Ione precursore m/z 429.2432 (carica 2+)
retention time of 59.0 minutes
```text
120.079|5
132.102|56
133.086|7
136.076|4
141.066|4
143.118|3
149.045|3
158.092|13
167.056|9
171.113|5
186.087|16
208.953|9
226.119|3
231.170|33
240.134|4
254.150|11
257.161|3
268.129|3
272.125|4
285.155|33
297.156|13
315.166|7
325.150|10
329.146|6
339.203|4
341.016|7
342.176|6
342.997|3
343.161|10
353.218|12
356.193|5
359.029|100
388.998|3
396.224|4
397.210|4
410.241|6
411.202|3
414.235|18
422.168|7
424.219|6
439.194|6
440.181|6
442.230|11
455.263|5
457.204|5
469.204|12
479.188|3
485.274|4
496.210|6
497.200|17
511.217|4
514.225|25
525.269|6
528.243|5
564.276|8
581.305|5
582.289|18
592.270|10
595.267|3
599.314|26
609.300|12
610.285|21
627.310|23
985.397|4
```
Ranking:
* NAVGDGIVL: 98%
Precursor mass error: +7.5 ppm; Backbone bonds with an ion: 7 of 8; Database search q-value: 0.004; Species: Homo sapiens
Explained peaks:
132.102  y1
143.118  int AV-CO
158.092  a2
171.113  int AV
186.087  b2
231.170  y2
257.161  a3
268.129  b3-NH3
272.125  int VGD
285.155  b3
325.150  b4-NH3
329.146  int VGDG
342.176  b4
343.161  int AVGD
439.194  b5-H2O
440.181  b5-NH3
457.204  b5
496.210  b6-H2O
497.200  b6-NH3
514.225  b6
599.314  a7
609.300  b7-H2O
610.285  b7-NH3
627.310  b7

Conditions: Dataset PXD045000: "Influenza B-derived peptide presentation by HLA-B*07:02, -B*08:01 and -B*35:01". Sample from Homo sapiens. Conditions of this sample: strain: C1R.B*35:01; material: B-lymphoblastoid cells; genotype: transfected with HLA-B*35:01; treatment: uninfected; extract: HLA class I peptides immunopurified with W6/32 antibody; fraction: pool 1. Protease treatment was omitted before the peptides were measured. Spectra were acquired on Q Exactive.